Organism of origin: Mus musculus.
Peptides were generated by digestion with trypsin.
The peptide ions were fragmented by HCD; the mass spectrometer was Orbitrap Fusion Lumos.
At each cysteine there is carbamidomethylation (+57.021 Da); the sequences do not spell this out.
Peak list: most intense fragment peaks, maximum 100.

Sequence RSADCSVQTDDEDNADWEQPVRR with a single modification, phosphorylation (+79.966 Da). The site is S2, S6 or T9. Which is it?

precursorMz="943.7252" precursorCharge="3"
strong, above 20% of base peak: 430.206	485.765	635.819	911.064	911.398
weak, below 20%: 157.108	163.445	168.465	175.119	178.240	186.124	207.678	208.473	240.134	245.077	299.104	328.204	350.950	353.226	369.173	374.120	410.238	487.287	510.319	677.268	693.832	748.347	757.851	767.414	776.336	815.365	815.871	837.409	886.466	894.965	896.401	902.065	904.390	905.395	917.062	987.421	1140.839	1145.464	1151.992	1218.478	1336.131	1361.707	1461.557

T9 bears the modification, and the peptide is RSADCSVQT[Phospho]DDEDNADWEQPVRR. There is a fit between b6 at 677.268, b7 at 776.336 and b8 at 904.390 and T9, and none between b6 at 677.268, b7 at 776.336 and b8 at 904.390 and S6. What is seen for b4 at 430.206, b6 at 677.268 and b7 at 776.336 fits T9 and does not fit S2.

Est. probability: 99%
Peaks accounted for: 911.398 [precursor-H3PO4+++ M+1], 911.064 [precursor-H3PO4+++], 485.765 [y7++], 635.819 [y10++], 430.206 [b4], 175.119 [y1], 757.851 [y12++], 776.336 [b7], 815.871 [y13++ M+1], 815.365 [y13++], 987.421 [b9-H3PO4], 677.268 [b6], 510.319 [y4-NH3], 1461.557 [b13-H3PO4], 328.204 [y5++], 245.077 [internal DE], 767.414 [y6-NH3], 904.390 [b8], 157.108 [y1-H2O]